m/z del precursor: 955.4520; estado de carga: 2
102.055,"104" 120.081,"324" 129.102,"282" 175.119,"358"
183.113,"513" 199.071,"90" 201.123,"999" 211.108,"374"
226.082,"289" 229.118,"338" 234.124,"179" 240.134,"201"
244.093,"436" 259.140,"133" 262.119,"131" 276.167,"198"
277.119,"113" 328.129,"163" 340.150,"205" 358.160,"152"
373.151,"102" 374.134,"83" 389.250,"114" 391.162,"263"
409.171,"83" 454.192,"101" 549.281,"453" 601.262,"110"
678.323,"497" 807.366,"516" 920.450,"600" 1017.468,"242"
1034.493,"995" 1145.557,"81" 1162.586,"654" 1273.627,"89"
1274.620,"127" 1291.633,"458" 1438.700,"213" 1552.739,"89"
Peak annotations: 175.119 (y1 +R), 276.167 (y2 +T), 389.250 (y3 +I), 549.281 (y4 +C[Carbamidomethyl]), 678.323 (y5 +E), 807.366 (y6 +E), 920.450 (y7 +L), 1034.493 (y8 +N), 1162.586 (y9 +K), 1291.633 (y10 +E), 1438.700 (y11 +F), 1552.739 (y12 +N), 229.118 (b2 +EV), 358.160 (b3 +E), 259.140 (y2-NH3), 1017.468 (y8-NH3), 1145.557 (y9-NH3), 1273.627 (y10-H2O), 211.108 (b2-H2O), 340.150 (b3-H2O), 454.192 (b4-H2O), 601.262 (b5-H2O), 102.055 (a1), 201.123 (a2), 226.082 (internal EN-H2O), 234.124 (internal NF-CO), 244.093 (internal EN), 262.119 (internal NF), 277.119 (internal FE), 373.151 (internal ENF-H2O), 391.162 (internal ENF), 120.081 (imm. F), 1274.620 (y10-H2O iso1)
First choice: EVENFEKNLEEC[Carbamidomethyl]ITR, firm, 99%
Chemical formula: C80H128N22O30S
Theoretical neutral mass: 1908.8887 Da
Mass error: +0.4 ppm
Share of listed intensity explained: 88%
Bond coverage: 13 of 14
Neutral mass: 1908.889 Da
Stretches of unproven order: E1-V2

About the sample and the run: Sample conditions: run type: standard. MS2 fragmentation method: HCD. The sample consists of synthetic peptides.